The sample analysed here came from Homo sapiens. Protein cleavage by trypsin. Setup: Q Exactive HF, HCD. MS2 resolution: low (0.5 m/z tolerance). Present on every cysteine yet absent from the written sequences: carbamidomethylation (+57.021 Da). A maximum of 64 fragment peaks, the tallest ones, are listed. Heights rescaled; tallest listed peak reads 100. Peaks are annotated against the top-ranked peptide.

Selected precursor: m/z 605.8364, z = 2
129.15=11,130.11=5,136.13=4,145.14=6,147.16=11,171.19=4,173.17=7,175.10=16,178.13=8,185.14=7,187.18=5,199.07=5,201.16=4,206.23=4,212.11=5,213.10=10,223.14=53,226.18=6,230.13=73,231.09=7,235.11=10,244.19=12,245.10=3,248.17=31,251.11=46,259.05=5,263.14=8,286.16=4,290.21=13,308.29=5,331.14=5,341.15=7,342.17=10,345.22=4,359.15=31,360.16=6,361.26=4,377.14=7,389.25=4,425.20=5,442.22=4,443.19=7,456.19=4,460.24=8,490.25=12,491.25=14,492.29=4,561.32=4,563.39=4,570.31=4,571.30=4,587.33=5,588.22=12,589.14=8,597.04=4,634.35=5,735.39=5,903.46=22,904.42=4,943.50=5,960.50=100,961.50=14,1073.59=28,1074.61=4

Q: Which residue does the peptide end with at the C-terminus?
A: The residue is arginine (R).

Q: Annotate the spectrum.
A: y1 = 175.10, a2 = 223.14, b2 = 251.11, y2-NH3 = 286.16, b3-H2O = 290.21, b3 = 308.29, y6-H2O++ = 359.15, a4 = 377.14, y4 = 563.39, y5 = 634.35, y6 = 735.39, y8 = 903.46, y8 iso1 = 904.42, y9-NH3 = 943.50, y9 = 960.50, y9 iso1 = 961.50, y10 = 1073.59, y10 iso1 = 1074.61

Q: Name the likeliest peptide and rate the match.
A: HLGPATAFLQR (confidence 99%)

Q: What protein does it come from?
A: Protocadherin Fat 1 (FAT1, Q14517), residues 4220 to 4230.

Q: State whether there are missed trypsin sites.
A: No, none.

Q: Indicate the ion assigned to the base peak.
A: m/z 960.50 is due to y9, that is, the last 9 residues (GPATAFLQR), charge 1+.

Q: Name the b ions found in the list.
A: b2 and b3.